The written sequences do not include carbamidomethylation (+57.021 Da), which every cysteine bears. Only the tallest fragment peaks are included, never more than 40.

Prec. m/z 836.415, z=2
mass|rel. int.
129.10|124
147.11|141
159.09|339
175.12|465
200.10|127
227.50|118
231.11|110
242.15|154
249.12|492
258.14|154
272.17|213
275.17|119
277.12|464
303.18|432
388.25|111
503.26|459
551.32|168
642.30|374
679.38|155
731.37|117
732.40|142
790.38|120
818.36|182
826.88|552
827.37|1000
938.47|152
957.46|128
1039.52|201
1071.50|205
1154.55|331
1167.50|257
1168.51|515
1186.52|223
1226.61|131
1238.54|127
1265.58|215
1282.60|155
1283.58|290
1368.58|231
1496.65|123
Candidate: EFLQDTCVQYIQK - 90%
Molecular formula: C74H114N18O24S | From protein: Endothelial protein C receptor (PROCR, Q28105) | Protein positions: 182-194 | Protein's organism: Bos taurus | Residues the ladder does not order: E1-F2, C7-V8
Assigned peaks:
  249.12 a2
  277.12 b2
  1154.55 y9
  1265.58 y10-NH3
  1039.52 y8
  551.32 y4
  679.38 y5
  1282.60 y10
  258.14 y2-NH3
  938.47 y7
  147.11 y1
  129.10 y1-H2O
  275.17 y2
  388.25 y3
Probably mixed in: KIDAAQNWLADPNGGPEGEEQIR/3 at m/z 836.74, with y1 175.12, y6 731.37, y8 957.46, y10 1071.50, b11 1226.61

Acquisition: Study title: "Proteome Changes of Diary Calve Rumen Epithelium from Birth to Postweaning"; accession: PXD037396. The sample material stems from Bos taurus. Recorded for this sample: strain: Holstein; material: rumen epithelium. Protease used: trypsin. These are HCD spectra acquired on Q Exactive HF.